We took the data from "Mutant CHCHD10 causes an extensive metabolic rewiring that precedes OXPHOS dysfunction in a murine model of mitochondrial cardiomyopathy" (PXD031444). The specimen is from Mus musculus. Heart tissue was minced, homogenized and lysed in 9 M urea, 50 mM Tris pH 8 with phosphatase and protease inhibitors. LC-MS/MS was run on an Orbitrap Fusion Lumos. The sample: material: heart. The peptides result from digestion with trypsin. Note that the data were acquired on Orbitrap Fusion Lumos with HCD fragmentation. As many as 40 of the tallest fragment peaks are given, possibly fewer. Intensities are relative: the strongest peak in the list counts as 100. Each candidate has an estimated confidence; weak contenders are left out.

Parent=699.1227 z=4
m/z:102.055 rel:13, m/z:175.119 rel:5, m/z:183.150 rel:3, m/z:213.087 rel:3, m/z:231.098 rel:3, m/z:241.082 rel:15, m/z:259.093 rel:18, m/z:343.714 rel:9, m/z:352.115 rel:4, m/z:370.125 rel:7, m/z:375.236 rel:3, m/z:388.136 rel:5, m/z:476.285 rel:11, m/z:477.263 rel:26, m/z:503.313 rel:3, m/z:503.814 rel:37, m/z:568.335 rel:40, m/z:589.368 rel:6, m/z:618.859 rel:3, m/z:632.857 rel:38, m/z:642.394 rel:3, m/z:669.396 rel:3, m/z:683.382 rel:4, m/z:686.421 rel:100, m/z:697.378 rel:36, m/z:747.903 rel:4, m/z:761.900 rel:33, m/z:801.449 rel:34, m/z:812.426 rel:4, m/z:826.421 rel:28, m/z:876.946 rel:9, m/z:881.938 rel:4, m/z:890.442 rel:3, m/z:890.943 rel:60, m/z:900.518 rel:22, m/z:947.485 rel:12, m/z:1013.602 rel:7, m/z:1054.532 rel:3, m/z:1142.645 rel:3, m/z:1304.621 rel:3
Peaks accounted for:
175.119 → y1 +R
375.236 → y3 +TV
476.285 → y4 +T
589.368 → y5 +L
686.421 → y6 +P
343.714 → y6(2+)
801.449 → y7 +D
900.518 → y8 +V
1013.602 → y9 +L
1142.645 → y10 +E
477.263 → b2 +(+304.21)-GD
503.814 → b4(2+) +PK(+304.21)
568.335 → b5(2+) +E
632.857 → b6(2+) +E
697.378 → b7(2+) +E
761.900 → b8(2+) +E
826.421 → b9(2+) +E
890.943 → b10(2+) +E
947.485 → b11(2+) +L
1054.532 → b13(2+) +VD
669.396 → y6-17
881.938 → b10-18(2+)
213.087 → int DP
231.098 → int EE-28
241.082 → int EE-18
259.093 → int EE
370.125 → int EEE-18
388.136 → int EEE
102.055 → E immonium
ID: (+304.21)-GDPK(+304.21)EEEEEELVDPLTTVR
Assignment confidence: confident, 99%
Not ruled out: none close
Elemental formula: C108[13C]14H199N25[15N]4O44 | Calculated mass: 2792.4577 Da | Cleavages seen: 15 of 18 | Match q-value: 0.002 | Organism: Mus musculus | Order taken from the database: G1-D2, P3-K4, T17-V18